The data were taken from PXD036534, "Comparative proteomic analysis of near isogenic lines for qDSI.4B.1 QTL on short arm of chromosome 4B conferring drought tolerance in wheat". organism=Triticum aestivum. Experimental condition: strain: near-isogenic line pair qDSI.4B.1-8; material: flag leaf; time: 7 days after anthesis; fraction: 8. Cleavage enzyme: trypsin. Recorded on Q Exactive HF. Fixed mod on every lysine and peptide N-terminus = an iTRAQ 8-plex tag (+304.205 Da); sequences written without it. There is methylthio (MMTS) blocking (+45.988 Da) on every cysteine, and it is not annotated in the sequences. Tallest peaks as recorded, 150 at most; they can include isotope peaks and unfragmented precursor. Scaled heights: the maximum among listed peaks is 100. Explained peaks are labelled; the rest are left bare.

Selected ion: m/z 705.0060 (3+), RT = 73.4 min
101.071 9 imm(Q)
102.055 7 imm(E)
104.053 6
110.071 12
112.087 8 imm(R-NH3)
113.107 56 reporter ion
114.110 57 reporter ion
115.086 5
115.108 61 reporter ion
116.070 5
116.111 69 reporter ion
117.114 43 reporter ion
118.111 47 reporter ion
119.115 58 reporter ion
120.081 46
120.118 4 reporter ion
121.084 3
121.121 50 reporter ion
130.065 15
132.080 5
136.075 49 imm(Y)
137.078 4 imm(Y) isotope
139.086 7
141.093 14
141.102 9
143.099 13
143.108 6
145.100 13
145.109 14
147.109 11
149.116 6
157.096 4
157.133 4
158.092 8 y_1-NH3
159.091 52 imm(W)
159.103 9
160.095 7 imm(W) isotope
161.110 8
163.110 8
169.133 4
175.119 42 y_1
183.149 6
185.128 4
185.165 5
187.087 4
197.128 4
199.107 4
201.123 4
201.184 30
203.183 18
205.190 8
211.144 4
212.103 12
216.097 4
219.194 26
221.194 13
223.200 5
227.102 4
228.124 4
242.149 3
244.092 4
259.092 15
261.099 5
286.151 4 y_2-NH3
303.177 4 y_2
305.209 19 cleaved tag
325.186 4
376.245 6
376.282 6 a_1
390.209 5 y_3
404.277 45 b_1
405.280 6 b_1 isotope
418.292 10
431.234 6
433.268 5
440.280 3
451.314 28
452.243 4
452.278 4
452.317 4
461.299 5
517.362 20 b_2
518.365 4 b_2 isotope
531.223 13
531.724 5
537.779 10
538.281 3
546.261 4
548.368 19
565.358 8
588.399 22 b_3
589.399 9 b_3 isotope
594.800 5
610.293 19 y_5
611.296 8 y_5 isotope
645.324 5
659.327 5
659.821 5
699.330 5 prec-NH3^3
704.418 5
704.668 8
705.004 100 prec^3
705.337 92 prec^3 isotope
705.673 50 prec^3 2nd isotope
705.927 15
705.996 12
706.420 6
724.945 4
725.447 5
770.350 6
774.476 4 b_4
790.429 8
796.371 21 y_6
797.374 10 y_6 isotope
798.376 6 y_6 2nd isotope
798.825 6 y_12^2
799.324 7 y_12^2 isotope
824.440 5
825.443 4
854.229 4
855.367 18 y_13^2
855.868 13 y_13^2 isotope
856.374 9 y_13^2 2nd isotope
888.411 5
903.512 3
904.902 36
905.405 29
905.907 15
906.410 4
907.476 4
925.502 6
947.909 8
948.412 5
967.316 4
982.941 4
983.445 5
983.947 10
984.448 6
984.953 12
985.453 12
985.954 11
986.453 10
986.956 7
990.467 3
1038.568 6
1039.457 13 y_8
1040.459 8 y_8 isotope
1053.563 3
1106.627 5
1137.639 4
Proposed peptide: VIAWYDNEWGYSQR and a sodium ion in place of a proton (+21.982 Da), position not fixed by the fragments, very likely, 90%
Measured neutral mass: 2111.996 Da